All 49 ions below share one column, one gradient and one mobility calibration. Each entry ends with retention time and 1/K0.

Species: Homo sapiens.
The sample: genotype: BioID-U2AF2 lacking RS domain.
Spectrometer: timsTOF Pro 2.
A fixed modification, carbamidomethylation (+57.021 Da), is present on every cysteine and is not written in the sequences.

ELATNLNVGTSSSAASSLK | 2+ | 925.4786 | 60.4 min | 1.153
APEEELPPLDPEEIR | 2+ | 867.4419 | 74.5 min | 1.095
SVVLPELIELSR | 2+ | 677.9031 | 88.2 min | 0.984
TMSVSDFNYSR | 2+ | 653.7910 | 56.5 min | 0.970
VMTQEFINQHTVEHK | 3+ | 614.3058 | 44.2 min | 0.891
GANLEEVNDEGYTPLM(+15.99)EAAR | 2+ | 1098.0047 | 65.5 min | 1.212
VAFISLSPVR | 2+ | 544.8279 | 73.3 min | 0.885
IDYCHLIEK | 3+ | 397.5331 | 55.1 min | 0.736
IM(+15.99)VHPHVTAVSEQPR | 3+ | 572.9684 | 36.3 min | 0.877
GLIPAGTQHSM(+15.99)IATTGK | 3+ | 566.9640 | 46.1 min | 0.839
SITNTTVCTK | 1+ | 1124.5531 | 33.4 min | 1.421
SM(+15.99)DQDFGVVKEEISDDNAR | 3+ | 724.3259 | 58.5 min | 0.974
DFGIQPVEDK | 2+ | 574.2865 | 57.8 min | 0.922
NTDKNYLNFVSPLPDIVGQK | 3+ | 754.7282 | 85.3 min | 0.925
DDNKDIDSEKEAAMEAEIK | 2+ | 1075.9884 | 51.7 min | 1.199
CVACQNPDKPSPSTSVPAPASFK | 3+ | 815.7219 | 52.8 min | 0.990
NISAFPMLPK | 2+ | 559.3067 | 72.9 min | 0.918
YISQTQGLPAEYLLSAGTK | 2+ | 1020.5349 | 81.2 min | 1.212
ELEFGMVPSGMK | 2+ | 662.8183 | 72.7 min | 0.968
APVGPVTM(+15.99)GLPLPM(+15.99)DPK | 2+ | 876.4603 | 70.8 min | 1.142
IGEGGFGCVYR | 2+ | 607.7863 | 55.4 min | 0.931
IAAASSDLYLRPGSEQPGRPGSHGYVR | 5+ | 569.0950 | 49.6 min | 0.921
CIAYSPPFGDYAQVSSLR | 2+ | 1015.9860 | 80.6 min | 1.180
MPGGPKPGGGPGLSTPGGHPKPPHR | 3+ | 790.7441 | 33.8 min | 1.041
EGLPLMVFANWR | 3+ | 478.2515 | 99.4 min | 0.840
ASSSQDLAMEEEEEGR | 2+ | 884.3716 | 43.7 min | 1.077
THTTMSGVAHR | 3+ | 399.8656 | 33.0 min | 0.750
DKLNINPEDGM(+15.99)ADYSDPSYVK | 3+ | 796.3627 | 60.0 min | 0.967
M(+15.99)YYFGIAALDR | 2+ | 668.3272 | 77.8 min | 0.963
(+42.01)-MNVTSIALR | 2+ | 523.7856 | 80.0 min | 0.898
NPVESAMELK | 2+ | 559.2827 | 55.4 min | 0.940
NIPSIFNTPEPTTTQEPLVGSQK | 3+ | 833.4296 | 80.9 min | 0.992
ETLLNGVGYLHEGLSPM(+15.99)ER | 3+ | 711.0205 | 72.3 min | 0.918
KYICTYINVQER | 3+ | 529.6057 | 52.3 min | 0.834
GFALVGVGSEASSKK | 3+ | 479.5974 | 52.5 min | 0.857
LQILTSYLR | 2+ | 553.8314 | 73.0 min | 0.922
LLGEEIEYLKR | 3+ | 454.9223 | 62.3 min | 0.789
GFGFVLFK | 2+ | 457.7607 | 84.1 min | 0.826
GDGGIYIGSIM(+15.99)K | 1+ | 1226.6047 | 57.0 min | 1.422
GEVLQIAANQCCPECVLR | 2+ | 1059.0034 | 71.1 min | 1.204
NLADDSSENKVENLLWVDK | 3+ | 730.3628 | 75.5 min | 0.915
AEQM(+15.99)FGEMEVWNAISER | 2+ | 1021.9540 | 84.5 min | 1.192
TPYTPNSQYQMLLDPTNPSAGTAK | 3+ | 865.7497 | 74.2 min | 1.039
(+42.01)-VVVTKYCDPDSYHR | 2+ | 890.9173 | 49.8 min | 1.104
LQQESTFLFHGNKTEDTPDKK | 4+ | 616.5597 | 43.2 min | 0.911
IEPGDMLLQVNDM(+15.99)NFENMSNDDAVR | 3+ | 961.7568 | 88.1 min | 1.033
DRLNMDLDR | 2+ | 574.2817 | 44.1 min | 0.918
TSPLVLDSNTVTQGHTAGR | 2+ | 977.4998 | 54.1 min | 1.203
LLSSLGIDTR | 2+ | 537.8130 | 61.3 min | 0.908